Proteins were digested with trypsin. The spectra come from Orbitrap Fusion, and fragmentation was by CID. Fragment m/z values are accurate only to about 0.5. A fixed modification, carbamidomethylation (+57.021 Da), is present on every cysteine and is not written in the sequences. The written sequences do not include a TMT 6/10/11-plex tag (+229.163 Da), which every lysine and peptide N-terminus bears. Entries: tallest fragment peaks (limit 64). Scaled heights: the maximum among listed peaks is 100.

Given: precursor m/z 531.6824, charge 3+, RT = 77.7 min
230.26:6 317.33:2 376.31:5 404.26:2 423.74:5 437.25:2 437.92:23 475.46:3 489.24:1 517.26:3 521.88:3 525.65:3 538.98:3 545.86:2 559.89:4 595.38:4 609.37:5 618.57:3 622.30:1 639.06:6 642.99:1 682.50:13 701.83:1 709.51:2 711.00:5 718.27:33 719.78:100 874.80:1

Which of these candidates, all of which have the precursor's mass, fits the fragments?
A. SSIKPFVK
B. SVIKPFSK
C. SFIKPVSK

The answer is SSIKPFVK, option A. Matched b and y ions stand at 14 for A, 4 for B and 4 for C.

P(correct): 99%
Fragment ions: {"317.33": "b1", "437.92": "b4++", "475.46": "y2", "517.26": "b3", "538.98": "y5++", "559.89": "b6++", "595.38": "y6++", "609.37": "b7++", "639.06": "y7++", "719.78": "y4"}